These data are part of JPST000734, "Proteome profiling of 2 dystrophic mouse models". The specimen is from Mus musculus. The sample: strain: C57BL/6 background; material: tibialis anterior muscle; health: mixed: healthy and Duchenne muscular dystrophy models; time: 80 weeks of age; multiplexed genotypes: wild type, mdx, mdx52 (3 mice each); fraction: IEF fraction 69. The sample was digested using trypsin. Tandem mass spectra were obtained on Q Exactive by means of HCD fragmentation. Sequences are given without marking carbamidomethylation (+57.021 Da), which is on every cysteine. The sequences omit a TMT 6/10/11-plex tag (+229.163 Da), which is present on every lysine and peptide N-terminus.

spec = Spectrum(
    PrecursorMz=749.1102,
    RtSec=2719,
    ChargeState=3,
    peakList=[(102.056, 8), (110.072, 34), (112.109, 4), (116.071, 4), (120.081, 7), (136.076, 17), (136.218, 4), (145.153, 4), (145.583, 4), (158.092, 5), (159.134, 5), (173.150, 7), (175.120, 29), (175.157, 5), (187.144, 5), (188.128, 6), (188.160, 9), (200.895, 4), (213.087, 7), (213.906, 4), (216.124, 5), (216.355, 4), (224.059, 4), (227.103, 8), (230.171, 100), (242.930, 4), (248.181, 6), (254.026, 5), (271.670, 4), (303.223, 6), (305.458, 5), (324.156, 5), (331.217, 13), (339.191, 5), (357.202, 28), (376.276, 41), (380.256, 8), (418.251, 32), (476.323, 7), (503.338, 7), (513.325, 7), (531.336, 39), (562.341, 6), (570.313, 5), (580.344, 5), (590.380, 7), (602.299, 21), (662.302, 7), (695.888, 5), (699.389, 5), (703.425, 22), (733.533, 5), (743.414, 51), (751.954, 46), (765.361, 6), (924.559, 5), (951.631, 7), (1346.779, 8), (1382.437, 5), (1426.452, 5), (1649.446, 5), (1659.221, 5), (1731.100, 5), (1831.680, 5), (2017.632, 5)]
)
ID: TSLPDPPEVEFAKK [0.99]
Mods: only the fixed ones; Precursor mass error: +5.1 ppm; Intensity explained: 54%; Bond coverage: 9 of 13; Precursor neutral mass: 2244.309 Da; Order taken from the database: P4-D5, P7-E8, V9-E10, F11-A12
Fragment annotation:
102.056: imm. E
120.081: imm. F
230.171: intact tag
303.223: a1
324.156: internal-PPE
331.217: b1
376.276: y1
418.251: b2
476.323: y4^2
503.338: a3
513.325: b3-H2O
531.336: b3
590.380: y6^2
703.425: y8^2
733.533: y2
743.414: b5
751.954: y9^2
951.631: y4